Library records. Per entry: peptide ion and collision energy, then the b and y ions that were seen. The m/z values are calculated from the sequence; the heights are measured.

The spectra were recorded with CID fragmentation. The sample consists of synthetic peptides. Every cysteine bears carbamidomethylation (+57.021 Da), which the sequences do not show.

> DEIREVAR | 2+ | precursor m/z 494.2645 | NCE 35
175.119 52 [y1]
245.077 35 [b2]
246.156 19 [y2]
315.688 9 [y5^2]
322.156 1 [b5^2]
345.224 59 [y3]
358.161 11 [b3]
371.690 6 [b6^2]
372.230 1000 [y6^2]
436.751 654 [y7^2]
474.267 60 [y4]
514.262 15 [b4]
630.368 2 [y5]
643.305 41 [b5]
742.373 36 [b6]
743.452 12 [y6]
813.410 91 [b7]

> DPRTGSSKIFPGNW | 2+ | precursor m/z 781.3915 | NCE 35
319.140 1 [y2]
351.164 1 [b7^2]
369.188 1 [b3]
376.162 1 [y3]
415.212 1 [b8^2]
431.235 1 [y7^2]
470.236 1 [b4]
473.214 23 [y4]
518.267 1 [y9^2]
527.257 1 [b5]
545.288 1 [b10^2]
597.301 1 [y11^2]
614.289 2 [b6]
620.283 15 [y5]
622.325 6 [b12^2]
675.352 4 [y12^2]
679.347 4 [b13^2]
701.321 3 [b7]
723.878 1000 [y13^2]
733.367 2 [y6]
829.416 2 [b8]
861.462 1 [y7]
942.500 4 [b9]
948.494 1 [y8]
1035.526 1 [y9]
1089.569 8 [b10]
1092.547 1 [y10]
1186.621 1 [b11]
1193.595 1 [y11]
1243.643 1 [b12]
1349.696 1 [y12]
1357.686 1 [b13]

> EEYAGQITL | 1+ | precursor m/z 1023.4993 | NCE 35
346.234 21 [y3]
422.156 24 [b3]
474.292 39 [y4]
493.193 19 [b4]
531.314 82 [y5]
550.214 15 [b5]
602.351 82 [y6]
678.273 257 [b6]
765.414 186 [y7]
791.357 1000 [b7]
892.405 556 [b8]
894.457 19 [y8]

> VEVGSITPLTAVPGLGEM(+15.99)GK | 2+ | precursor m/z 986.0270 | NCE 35
328.187 5 [b3]
351.170 12 [y3]
385.208 7 [b4]
472.240 5 [b5]
537.234 95 [y5]
538.276 14 [y11^2]
585.324 40 [b6]
594.818 3 [y12^2]
643.345 19 [y13^2]
650.318 77 [y6]
686.372 72 [b7]
693.869 21 [y14^2]
707.339 22 [y7]
750.411 3 [y15^2]
783.425 1 [b8]
804.392 1000 [y8]
822.437 45 [y17^2]
871.971 76 [y18^2]
896.509 32 [b9]
903.460 158 [y9]
936.493 2 [y19^2]
974.498 67 [y10]
997.556 10 [b10]
1068.594 45 [b11]
1075.545 99 [y11]
1167.662 326 [b12]
1188.629 10 [y12]
1264.715 8 [b13]
1285.682 602 [y13]
1321.736 4 [b14]
1386.730 342 [y14]
1434.820 36 [b15]
1491.842 3 [b16]
1499.814 17 [y15]
1586.846 15 [y16]
1620.884 7 [b17]
1643.867 4 [y17]
1742.936 2 [y18]
1767.920 1 [b18]
1824.941 4 [b19]

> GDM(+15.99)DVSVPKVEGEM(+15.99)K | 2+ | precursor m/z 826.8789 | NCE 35
294.148 51 [y2]
320.091 29 [b3]
423.191 20 [y3]
435.118 81 [b4]
467.239 25 [y8^2]
473.221 21 [b9^2]
480.212 108 [y4]
534.186 114 [b5]
560.289 14 [y10^2]
587.276 70 [b11^2]
609.824 254 [y11^2]
621.218 78 [b6]
667.337 31 [y12^2]
680.308 45 [b13^2]
720.287 177 [b7]
740.855 578 [y13^2]
798.368 39 [y14^2]
836.418 6 [y7]
933.471 1000 [y8]
945.435 13 [b9]
1032.539 140 [y9]
1044.503 85 [b10]
1119.571 446 [y10]
1173.546 112 [b11]
1218.640 73 [y11]
1333.667 17 [y12]
1359.610 77 [b13]
1480.702 5 [y13]
1506.645 37 [b14]

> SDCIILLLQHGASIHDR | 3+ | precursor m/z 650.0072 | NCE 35
203.066 13 [b2]
214.106 4 [y3^2]
290.146 6 [y2]
314.164 8 [y5^2]
349.683 5 [y6^2]
363.097 101 [b3]
378.193 5 [y7^2]
427.205 31 [y3]
446.723 71 [y8^2]
476.181 84 [b4]
510.752 42 [y9^2]
540.289 37 [y4]
567.294 221 [y10^2]
589.265 86 [b5]
597.321 16 [b10^2]
623.836 209 [y11^2]
627.321 68 [y5]
661.350 7 [b12^2]
680.378 325 [y12^2]
698.358 9 [y6]
702.349 58 [b6]
736.920 1000 [y13^2]
755.379 39 [y7]
761.408 3 [b14^2]
793.462 410 [y14^2]
815.433 76 [b7]
829.938 10 [b15^2]
873.478 309 [y15^2]
887.451 43 [b16^2]
892.438 24 [y8]
928.517 30 [b8]
930.991 9 [y16^2]
1020.497 8 [y9]
1056.576 7 [b9]
1133.581 2 [y10]
1193.635 3 [b10]
1250.656 1 [b11]
1321.693 4 [b12]
1359.749 1 [y12]
1408.725 2 [b13]
1521.809 1 [b14]

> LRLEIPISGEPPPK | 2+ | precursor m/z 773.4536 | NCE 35
244.166 44 [y2]
270.192 8 [b2]
341.218 120 [y3]
356.187 8 [y7^2]
383.277 10 [b3]
418.274 5 [b7^2]
438.271 446 [y4]
461.256 7 [y9^2]
490.300 1 [b9^2]
512.319 70 [b4]
554.822 5 [b10^2]
567.314 4 [y5]
582.319 5 [y11^2]
603.348 31 [b11^2]
624.335 74 [y6]
625.403 131 [b5]
651.874 38 [b12^2]
700.401 31 [b13^2]
711.367 34 [y7]
722.456 12 [b6]
824.451 7 [y8]
835.540 45 [b7]
921.504 121 [y9]
922.572 66 [b8]
979.594 27 [b9]
1034.588 51 [y10]
1108.636 1000 [b10]
1163.631 4 [y11]
1205.689 77 [b11]
1276.715 17 [y12]
1302.742 6 [b12]
1399.794 14 [b13]
1432.816 1 [y13]

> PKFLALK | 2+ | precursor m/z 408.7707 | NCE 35
147.113 76 [y1]
226.155 241 [b2]
260.197 49 [y2]
279.176 3 [b5^2]
296.197 1 [y5^2]
331.234 69 [y3]
335.718 1 [b6^2]
360.244 67 [y6^2]
373.223 55 [b3]
444.318 82 [y4]
486.307 40 [b4]
557.345 74 [b5]
591.386 1000 [y5]
670.429 247 [b6]
719.481 189 [y6]